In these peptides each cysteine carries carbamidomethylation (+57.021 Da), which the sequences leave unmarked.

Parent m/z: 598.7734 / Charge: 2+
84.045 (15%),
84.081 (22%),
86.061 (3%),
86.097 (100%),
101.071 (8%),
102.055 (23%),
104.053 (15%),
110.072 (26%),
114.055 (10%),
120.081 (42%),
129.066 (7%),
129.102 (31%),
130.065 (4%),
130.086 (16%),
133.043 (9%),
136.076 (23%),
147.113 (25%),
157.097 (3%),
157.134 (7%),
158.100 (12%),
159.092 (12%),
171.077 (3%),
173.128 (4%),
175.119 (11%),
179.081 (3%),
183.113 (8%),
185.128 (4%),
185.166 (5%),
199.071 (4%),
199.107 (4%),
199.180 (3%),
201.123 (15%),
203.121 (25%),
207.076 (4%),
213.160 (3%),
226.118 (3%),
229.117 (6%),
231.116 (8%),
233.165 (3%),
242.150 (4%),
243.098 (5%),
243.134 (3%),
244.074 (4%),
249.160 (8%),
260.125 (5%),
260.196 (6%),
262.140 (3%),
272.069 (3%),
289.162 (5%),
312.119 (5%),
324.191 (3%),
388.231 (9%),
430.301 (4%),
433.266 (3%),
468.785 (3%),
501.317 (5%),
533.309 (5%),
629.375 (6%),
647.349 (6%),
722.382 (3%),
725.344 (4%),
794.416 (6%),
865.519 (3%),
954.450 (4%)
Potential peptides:
* [Acetyl]-AECFNSWIK: 0.99
Mods: acetylation on the N-terminus
Formula: C54H77N13O16S
Share of listed intensity explained: 53%
Backbone bonds with an ion: 7 of 8
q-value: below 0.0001
Protein: GST C-terminal domain-containing protein (NEMVEDRAFT_v1g131971, A7SU84)
Organism: Nematostella vectensis
Observed mass: 1195.532 Da
What each peak is: 84.045 is E-18 immonium; 84.081 is K-17 immonium; 86.061 is a(1); 86.097 is L/I immonium; 102.055 is E immonium; 114.055 is b(1); 120.081 is F immonium; 129.102 is y(1)-18; 130.086 is y(1)-17; 133.043 is C(cam) immonium; 147.113 is y(1); 159.092 is W immonium; 243.098 is b(2); 260.196 is y(2); 533.309 is y(4); 647.349 is y(5); 794.416 is y(6); 954.450 is y(7)

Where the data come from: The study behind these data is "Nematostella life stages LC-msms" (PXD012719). The sample analysed here came from Nematostella vectensis. The digesting enzyme was trypsin. Fragmentation by HCD; spectra measured on Q Exactive.